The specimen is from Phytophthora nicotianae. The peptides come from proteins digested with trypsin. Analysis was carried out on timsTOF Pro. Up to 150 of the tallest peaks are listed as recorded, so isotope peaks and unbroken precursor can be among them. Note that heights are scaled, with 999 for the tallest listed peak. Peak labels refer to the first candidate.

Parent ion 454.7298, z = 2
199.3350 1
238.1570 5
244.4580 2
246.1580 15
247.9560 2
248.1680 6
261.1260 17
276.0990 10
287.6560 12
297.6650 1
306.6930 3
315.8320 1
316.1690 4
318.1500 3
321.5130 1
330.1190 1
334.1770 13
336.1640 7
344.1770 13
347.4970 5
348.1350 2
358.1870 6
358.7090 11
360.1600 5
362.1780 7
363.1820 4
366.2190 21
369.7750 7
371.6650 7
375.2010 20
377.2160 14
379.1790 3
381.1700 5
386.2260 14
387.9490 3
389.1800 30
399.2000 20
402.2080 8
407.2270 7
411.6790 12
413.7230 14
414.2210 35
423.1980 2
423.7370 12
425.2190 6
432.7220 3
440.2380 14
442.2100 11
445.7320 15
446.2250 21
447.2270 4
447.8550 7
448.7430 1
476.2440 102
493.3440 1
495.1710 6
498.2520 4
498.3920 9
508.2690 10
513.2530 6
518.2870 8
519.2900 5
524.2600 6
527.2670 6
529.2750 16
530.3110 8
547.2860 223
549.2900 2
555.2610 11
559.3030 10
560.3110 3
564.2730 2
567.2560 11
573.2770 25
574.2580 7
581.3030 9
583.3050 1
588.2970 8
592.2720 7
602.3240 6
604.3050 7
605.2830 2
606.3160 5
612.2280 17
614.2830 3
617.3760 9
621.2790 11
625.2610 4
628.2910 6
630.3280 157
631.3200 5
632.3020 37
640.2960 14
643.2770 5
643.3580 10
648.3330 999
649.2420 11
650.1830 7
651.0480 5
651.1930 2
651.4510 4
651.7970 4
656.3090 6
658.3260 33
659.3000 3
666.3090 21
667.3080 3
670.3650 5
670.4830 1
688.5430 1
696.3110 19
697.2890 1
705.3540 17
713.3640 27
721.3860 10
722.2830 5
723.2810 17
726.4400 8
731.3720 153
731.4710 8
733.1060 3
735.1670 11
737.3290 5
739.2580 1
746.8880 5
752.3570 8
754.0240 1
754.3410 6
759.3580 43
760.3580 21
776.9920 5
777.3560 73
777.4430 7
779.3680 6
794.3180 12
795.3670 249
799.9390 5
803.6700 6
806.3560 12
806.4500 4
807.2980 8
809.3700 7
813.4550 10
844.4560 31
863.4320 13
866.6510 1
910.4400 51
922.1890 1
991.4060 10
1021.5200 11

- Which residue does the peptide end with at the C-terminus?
  R (arginine).

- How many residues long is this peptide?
  8 residues in total.

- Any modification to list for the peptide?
  Yes, this peptide carries oxidation on M2.

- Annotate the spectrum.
    246.1580 y2
  375.2010 y3
  476.2440 y4
  547.2860 y5
  648.3330 y6
  795.3670 y7
  261.1260 b2
  362.1780 b3
  529.2750 y5-H2O
  630.3280 y6-H2O
  731.3720 y7-CH4SO
  777.3560 y7-H2O
  389.1800 y7-H2O++
  334.1770 a3
  445.7320 precursor-H2O++
  446.2250 precursor-NH3++

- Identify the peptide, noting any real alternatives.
  LM(+15.99)TATEAR
Estimated confidence: 99%